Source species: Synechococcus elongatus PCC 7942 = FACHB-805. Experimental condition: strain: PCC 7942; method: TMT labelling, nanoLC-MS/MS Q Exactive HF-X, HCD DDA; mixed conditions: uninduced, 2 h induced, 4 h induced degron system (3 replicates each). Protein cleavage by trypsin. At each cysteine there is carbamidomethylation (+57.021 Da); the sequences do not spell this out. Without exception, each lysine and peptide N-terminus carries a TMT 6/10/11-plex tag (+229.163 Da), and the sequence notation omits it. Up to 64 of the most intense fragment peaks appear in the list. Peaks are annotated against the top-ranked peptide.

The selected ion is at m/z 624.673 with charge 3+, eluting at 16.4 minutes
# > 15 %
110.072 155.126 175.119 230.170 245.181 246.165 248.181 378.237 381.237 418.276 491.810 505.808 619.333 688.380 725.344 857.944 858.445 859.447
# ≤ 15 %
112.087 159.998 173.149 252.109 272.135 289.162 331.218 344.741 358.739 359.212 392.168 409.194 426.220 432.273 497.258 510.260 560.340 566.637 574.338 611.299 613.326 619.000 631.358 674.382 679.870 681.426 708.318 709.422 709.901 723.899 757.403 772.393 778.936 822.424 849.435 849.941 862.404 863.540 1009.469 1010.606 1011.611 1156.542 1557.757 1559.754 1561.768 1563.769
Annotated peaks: y1 +R 175.119, y2 +N 289.162, y3 +H 426.220, y4 +A 497.258, y5 +N 611.299, y6 +N 725.344, y7 +H 862.404, y8 +F 1009.469, y9 +F 1156.542, y10^2+ +K 757.403, b1 +E 359.212, b2^2+ +K 358.739, b3 +F 863.540, b3^2+ 432.273, b4 +F 1010.606, b4^2+ 505.808, b5^2+ +H 574.338, b6^2+ +N 631.358, b7^2+ +N 688.380, b8^2+ +A 723.899, y2-17 272.135, y3-17 409.194, y6-17 708.318, b7-17^2+ 679.870, a1 331.218, p-17^3+ 619.000, imm. H 110.072, imm. R-17 112.087, cleaved tag 230.170, p-17^3+ iso1 619.333, b4 iso1 1011.611
Interpretation: EKFFHNNAHNR
Reliability: 0.99
Formula: C78[13C]8H128N24[15N]2O21
Bond coverage: 10 of 10
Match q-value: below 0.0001
Order not fixed by the main ion series: none